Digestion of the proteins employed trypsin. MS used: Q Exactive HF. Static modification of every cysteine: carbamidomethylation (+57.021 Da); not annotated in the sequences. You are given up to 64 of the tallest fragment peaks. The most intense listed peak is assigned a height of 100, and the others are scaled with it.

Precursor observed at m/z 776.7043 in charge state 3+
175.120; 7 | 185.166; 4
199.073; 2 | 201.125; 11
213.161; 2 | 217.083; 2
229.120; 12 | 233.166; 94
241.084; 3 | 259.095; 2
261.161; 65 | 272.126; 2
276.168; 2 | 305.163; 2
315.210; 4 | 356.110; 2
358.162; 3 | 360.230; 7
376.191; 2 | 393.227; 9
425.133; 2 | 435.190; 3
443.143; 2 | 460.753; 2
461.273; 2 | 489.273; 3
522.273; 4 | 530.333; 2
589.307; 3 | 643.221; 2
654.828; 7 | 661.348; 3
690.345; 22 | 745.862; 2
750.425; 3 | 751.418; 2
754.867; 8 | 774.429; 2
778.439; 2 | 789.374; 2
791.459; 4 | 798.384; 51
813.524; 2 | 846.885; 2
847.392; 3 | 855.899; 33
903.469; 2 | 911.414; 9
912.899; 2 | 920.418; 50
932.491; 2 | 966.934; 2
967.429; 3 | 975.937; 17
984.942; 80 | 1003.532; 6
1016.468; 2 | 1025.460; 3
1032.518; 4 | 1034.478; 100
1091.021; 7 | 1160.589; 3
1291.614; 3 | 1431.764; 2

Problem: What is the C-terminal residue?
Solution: Arginine (R).

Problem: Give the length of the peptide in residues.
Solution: It has 19 residues.

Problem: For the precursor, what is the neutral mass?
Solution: Take the m/z, subtract 1.00728, multiply what remains by 3, and you get 2327.091 Da.

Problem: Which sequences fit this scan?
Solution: {"FLVEEDSEAMQEELREAFR": "99%"}

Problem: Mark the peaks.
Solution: 175.120: y1, 393.227: y3, 522.273: y4, 791.459: y6, 460.753: y7++, 589.307: y9++, 654.828: y10++, 690.345: y11++, 754.867: y12++, 798.384: y13++, 855.899: y14++, 920.418: y15++, 984.942: y16++, 1034.478: y17++, 1091.021: y18++, 261.161: b2, 360.230: b3, 489.273: b4, 305.163: y2-NH3, 661.348: y5-NH3, 774.429: y6-NH3, 903.469: y7-NH3, 1032.518: y8-NH3, 1160.589: y9-NH3, 1291.614: y10-NH3, 745.862: y12-H2O++, 789.374: y13-H2O++, 846.885: y14-H2O++, 847.392: y14-NH3++, 911.414: y15-H2O++, 975.937: y16-H2O++, 233.166: a2, 185.166: int LV-CO, 199.073: int SE-H2O, 201.125: int VE-CO, 213.161: int LV, 217.083: int SE, 229.120: int VE, 241.084: int EE-H2O, 259.095: int EE, 358.162: int VEE

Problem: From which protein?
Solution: Putative troponin c (A0A4D5RZS5, Ixodes scapularis), residues 179 to 197 (not unique: other genes encoding it, 1).

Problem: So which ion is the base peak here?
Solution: For m/z 1034.478, the assignment is y17++: the last 17 residues (VEEDSEAMQEELREAFR), charge 2+.

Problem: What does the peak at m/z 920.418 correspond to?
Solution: The peak at m/z 920.418 belongs to y15++, i.e. the last 15 residues (EDSEAMQEELREAFR), charge 2+.

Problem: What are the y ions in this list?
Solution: y1, y3, y4, y6, y7, y9, y10, y11, y12, y13, y14, y15, y16, y17 and y18.